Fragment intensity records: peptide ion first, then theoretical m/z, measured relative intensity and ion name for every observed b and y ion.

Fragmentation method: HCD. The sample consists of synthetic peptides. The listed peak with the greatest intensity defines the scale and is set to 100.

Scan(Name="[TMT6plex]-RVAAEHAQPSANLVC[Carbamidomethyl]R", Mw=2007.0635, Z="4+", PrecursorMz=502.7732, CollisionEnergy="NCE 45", ions={175.119: (29, "y1"), 193.639: (3, "b1^2"), 278.692: (4, "b3^2"), 298.510: (11, "b6^3"), 314.211: (9, "b4^2"), 322.189: (2, "b7^3"), 335.150: (16, "y2"), 364.875: (3, "b8^3"), 378.732: (100, "b5^2"), 386.271: (6, "b1"), 434.218: (14, "y3"), 447.261: (70, "b6^2"), 482.780: (21, "b7^2"), 546.809: (9, "b8^2"), 547.302: (21, "y4"), 556.377: (4, "b3"), 558.285: (3, "y10^2"), 627.414: (9, "b4"), 661.345: (11, "y5"), 732.382: (11, "y6"), 756.457: (41, "b5"), 819.414: (12, "y7"), 893.515: (3, "b6"), 916.467: (12, "y8"), 917.483: (14, "b15^2"), 964.553: (1, "b7")})

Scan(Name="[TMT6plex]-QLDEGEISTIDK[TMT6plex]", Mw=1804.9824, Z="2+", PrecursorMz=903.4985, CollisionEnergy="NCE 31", ions={358.229: (35, "b1"), 376.276: (100, "y1"), 471.313: (18, "b2"), 491.303: (21, "y2"), 586.340: (59, "b3"), 604.387: (9, "y3"), 705.434: (10, "y4"), 715.382: (22, "b4"), 772.404: (4, "b5"), 792.466: (28, "y5"), 901.446: (33, "b6"), 905.551: (19, "y6"), 1014.531: (23, "b7"), 1091.615: (22, "y8"), 1101.562: (6, "b8"), 1202.610: (10, "b9"), 1220.657: (38, "y9"), 1315.694: (9, "b10"), 1335.684: (18, "y10"), 1430.721: (50, "b11"), 1448.768: (27, "y11")})

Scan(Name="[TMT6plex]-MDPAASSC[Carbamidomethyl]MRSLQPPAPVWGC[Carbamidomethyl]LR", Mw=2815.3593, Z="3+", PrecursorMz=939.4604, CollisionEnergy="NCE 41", ions={175.119: (36, "y1"), 361.211: (32, "b1"), 476.238: (100, "b2"), 505.255: (12, "y4"), 576.803: (6, "y10^2"), 644.328: (16, "b4"), 668.804: (5, "b10^2"), 691.334: (13, "y5"), 712.320: (7, "b11^2"), 715.365: (18, "b5"), 802.397: (11, "b6"), 832.891: (31, "b13^2"), 881.418: (6, "b14^2"), 887.456: (27, "y7"), 889.429: (13, "b7"), 958.493: (14, "y8"), 965.463: (13, "b16^2"), 1055.546: (30, "y9"), 1152.598: (93, "y10"), 1171.072: (77, "y21^2"), 1280.657: (11, "y11"), 1393.741: (12, "y12")})

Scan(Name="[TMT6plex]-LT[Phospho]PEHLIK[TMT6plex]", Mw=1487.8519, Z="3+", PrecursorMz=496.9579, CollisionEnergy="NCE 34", ions={343.254: (5, "b1"), 370.255: (35, "y4^2"), 376.276: (50, "y1"), 434.776: (1, "y5^2"), 444.215: (51, "b5^2"), 483.303: (19, "y6^2"), 489.360: (100, "y2"), 500.757: (7, "b6^2"), 524.268: (11, "b2"), 557.299: (1, "b7^2"), 602.444: (49, "y3"), 739.503: (5, "y4"), 750.364: (18, "b4"), 887.423: (2, "b5")})

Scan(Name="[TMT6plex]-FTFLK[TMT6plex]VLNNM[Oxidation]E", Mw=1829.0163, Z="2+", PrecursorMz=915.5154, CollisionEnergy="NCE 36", ions={295.096: (15, "y2"), 377.239: (75, "b1"), 409.139: (7, "y3"), 478.286: (45, "b2"), 523.182: (5, "y4"), 548.352: (100, "b5^2"), 597.886: (86, "b6^2"), 625.355: (49, "b3"), 636.266: (4, "y5"), 654.428: (73, "b7^2"), 711.450: (82, "b8^2"), 738.439: (36, "b4"), 768.471: (90, "b9^2"), 841.989: (7, "b10^2"), 1092.592: (3, "y7"), 1095.697: (30, "b5"), 1194.765: (13, "b6"), 1205.676: (3, "y8"), 1307.849: (6, "b7"), 1421.892: (3, "b8")})

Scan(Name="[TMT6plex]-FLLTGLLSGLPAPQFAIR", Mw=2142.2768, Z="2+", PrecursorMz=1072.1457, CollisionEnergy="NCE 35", ions={175.119: (38, "y1"), 359.240: (9, "y3"), 377.239: (84, "b1"), 490.323: (100, "b2"), 603.407: (64, "b3"), 704.454: (38, "b4"), 731.420: (29, "y6"), 761.476: (42, "b5"), 874.560: (58, "b6"), 899.510: (78, "y8"), 987.644: (29, "b7"), 1069.615: (31, "y10"), 1074.676: (20, "b8"), 1131.698: (33, "b9"), 1156.647: (44, "y11"), 1244.782: (42, "b10"), 1269.731: (33, "y12"), 1382.815: (22, "y13"), 1439.837: (67, "y14"), 1540.885: (76, "y15"), 1653.969: (49, "y16"), 1767.053: (31, "y17")})

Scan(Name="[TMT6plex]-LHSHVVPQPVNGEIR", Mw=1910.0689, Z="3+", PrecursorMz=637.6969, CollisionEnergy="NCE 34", ions={175.119: (8, "y1"), 284.176: (1, "b3^2"), 288.203: (11, "y2"), 343.254: (4, "b1"), 352.706: (100, "b4^2"), 392.719: (9, "y7^2"), 402.240: (64, "b5^2"), 451.774: (25, "b6^2"), 474.267: (2, "y4"), 480.313: (12, "b2"), 500.301: (1, "b7^2"), 505.275: (11, "y9^2"), 554.809: (1, "y10^2"), 567.345: (16, "b3"), 588.310: (8, "y5"), 687.378: (5, "y6"), 704.404: (22, "b4"), 784.431: (78, "y7"), 803.473: (25, "b5"), 902.541: (22, "b6"), 912.490: (5, "y8"), 1009.543: (83, "y9"), 1108.611: (10, "y10"), 1127.652: (1, "b8"), 1207.679: (2, "y11")})